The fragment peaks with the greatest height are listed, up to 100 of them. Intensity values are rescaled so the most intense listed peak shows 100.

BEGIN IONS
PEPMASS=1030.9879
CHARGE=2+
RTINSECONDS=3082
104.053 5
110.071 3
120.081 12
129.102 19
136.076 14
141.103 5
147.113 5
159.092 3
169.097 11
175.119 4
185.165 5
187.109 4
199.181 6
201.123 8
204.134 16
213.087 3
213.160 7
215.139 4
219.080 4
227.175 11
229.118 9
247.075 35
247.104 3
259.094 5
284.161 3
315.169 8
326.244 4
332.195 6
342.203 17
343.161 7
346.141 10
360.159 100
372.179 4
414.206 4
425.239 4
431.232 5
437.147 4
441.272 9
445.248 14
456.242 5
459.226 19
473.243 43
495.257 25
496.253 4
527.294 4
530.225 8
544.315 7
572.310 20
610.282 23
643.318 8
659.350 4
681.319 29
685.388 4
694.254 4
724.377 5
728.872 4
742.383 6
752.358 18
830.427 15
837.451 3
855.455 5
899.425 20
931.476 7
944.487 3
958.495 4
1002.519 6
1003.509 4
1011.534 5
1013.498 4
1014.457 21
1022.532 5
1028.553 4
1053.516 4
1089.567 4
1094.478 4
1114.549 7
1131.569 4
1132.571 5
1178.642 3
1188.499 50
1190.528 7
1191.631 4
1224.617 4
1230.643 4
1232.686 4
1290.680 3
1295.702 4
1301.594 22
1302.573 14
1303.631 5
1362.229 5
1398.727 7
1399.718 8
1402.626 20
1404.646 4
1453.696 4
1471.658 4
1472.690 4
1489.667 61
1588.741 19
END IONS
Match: MDILVSTLC[+71.0371]DFAADYQGK [90%]
PTMs: propionamide on C9
Calculated mass: 2059.9595 Da
Matched intensity: 69%
Cleavages seen: 16 of 17
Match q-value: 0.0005
Protein: Uncharacterized protein (Amuc_0362, B2UMZ5)
Position in protein: 1-18
Protein's organism: Akkermansia muciniphila
Neutral mass: 2059.961 Da
Residues whose order the peaks leave open: M1-D2
Annotation: b3 at 360.159; y13 at 1489.667; y10 at 1188.499; b4 at 473.243; b2 at 247.075; y6 at 681.319; y4 at 495.257; y5 at 610.282; y11 at 1301.594; y9 at 1014.457; b5 at 572.310; y12 at 1402.626; y8 at 899.425; y1-H2O at 129.102; y14 at 1588.741; y7 at 752.358; int DIL at 342.203; y2 at 204.134; a4 at 445.248; imm. Y at 136.076; imm. F at 120.081; int IL at 227.175; int DI at 229.118; int DILV at 441.272; int DI-CO at 201.123; y3-NH3 at 315.169; int LV at 213.160; a5 at 544.315; y3 at 332.195; b7-H2O at 742.383; int IL-CO at 199.181; imm. M at 104.053; int LV-CO at 185.165; y1 at 147.113; int ILV at 326.244; y13-H2O at 1471.658; b6 at 659.350; y2-NH3 at 187.109; int C[+71.0371]DF at 437.147; int TL at 215.139; a2 at 219.080

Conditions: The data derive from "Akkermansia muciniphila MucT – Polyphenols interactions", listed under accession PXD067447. Species sampled: Akkermansia muciniphila ATCC BAA-835. Recorded for this sample: strain: MucT (ATCC BAA-835); material: cells; medium: basal medium; treatment: vehicle control; time: 21 h. Digested with trypsin. The fragmentation method was HCD, and the measurements were made on Orbitrap Exploris 480.